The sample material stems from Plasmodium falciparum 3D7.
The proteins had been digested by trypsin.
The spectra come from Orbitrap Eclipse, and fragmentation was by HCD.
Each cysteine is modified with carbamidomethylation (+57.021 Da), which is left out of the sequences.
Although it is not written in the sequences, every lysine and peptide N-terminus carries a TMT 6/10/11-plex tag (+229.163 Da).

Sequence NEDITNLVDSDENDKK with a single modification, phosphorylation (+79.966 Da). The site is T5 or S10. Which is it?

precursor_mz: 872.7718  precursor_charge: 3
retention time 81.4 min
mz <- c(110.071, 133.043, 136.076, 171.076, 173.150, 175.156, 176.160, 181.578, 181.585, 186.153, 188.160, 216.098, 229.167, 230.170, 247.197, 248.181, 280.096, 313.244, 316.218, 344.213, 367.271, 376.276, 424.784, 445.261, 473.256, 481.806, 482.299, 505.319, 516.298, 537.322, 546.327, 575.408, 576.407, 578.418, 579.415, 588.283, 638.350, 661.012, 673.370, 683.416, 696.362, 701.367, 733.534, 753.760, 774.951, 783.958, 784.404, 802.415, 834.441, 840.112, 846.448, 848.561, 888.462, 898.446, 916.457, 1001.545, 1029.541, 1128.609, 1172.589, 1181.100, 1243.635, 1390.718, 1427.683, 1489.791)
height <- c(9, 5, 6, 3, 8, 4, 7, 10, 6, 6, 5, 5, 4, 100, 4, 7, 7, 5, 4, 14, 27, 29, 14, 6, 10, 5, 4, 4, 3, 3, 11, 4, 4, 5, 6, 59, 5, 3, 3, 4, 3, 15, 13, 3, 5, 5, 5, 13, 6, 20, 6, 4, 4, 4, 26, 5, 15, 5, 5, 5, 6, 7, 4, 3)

The observation of b(5) at 802.415, b(6) at 916.457 and b(7) at 1029.541 is consistent with S10 and inconsistent with T5. NEDITNLVDS(ph)DENDKK, with S10 as the site.

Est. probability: 99%
Peak identities:
cleaved tag	230.170
b(3)	588.283
y(1)	376.276
y(2) 2+	367.271
b(6)	916.457
precursor-H3PO4 3+	840.112
b(4)	701.367
b(7)	1029.541
b(1)	344.213
y(3) 2+	424.784
y(2)	733.534
b(5)	802.415
y(5) 2+	546.327
b(2)	473.256
y(8)-H3PO4	1390.718
a(2)	445.261
b(9)	1243.635
b(5)-H2O	784.404
b(8)	1128.609
y(7)-H3PO4 2+	638.350
TN internal	216.098
y(4) 2+	481.806
a(7)	1001.545
b(6)-H2O	898.446
a(6)	888.462
y(3)	848.561
b(11)-H3PO4	1427.683
a(1)	316.218
a(4)	673.370
y(9)-H3PO4	1489.791
y(5)-H2O 2+	537.322